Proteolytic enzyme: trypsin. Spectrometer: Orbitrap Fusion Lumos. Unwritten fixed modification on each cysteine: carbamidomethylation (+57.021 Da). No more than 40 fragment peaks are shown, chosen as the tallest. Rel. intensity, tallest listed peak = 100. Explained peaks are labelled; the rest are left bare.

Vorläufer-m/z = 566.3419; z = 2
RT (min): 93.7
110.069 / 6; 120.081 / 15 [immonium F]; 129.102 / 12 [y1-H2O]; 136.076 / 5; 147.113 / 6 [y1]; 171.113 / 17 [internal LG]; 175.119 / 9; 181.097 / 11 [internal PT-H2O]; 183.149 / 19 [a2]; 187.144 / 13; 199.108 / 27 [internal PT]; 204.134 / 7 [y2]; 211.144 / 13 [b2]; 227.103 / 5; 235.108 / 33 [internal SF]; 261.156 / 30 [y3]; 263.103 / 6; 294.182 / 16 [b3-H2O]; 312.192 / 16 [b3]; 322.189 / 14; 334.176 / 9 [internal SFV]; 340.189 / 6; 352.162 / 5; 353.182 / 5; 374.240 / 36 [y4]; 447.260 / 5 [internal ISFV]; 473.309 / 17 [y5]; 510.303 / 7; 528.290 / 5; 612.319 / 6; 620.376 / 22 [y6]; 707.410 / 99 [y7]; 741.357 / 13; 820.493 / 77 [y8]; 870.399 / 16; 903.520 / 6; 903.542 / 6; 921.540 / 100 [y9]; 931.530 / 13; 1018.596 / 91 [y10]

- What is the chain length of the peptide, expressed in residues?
  The peptide has 11 residues.

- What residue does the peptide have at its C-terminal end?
  K, lysine.

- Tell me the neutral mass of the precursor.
  Using (m/z − 1.00728) × 2, the mass is 1130.669 Da.

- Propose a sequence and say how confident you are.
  {"LPTISFVLGGK": "high"}

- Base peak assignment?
  That peak, m/z 921.540, is y9: the last 9 residues (TISFVLGGK), charge 1+.

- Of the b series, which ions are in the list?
  b2 and b3.

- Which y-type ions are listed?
  y1, y2, y3, y4, y5, y6, y7, y8, y9 and y10.